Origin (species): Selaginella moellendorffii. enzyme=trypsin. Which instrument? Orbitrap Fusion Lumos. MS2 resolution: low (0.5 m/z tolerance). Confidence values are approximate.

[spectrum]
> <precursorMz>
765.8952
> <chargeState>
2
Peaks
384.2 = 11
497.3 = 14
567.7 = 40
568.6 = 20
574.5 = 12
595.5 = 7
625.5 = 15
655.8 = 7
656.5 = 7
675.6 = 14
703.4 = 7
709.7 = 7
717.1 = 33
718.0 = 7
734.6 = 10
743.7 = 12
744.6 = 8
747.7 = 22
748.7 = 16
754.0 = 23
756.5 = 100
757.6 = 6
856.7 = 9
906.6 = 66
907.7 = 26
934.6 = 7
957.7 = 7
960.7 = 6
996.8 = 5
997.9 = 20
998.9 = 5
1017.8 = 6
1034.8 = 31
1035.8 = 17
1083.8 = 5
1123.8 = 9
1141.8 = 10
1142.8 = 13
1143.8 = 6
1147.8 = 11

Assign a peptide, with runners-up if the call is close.
GYYIQPTIFSDVK
Reliability: near certain

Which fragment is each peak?
384.2 b3
497.3 b4
574.5 y10 2+
595.5 y5
625.5 b5
756.5 p-H2O 2+
906.6 y8
907.7 y8 isotope
1017.8 y9-NH3
1034.8 y9
1035.8 y9 isotope
1083.8 b9
1142.8 a10
1147.8 y10

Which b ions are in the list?
b3, b4, b5 and b9.

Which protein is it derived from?
Aldehyde dehydrogenase domain-containing protein (SELMODRAFT_233128, D8S4T8), residues 374 to 386 (not unique: other genes encoding it, 1).

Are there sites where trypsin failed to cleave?
There are none.

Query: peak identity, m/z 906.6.
The signal at m/z 906.6 corresponds to y8, namely the last 8 residues (PTIFSDVK), charge 1+.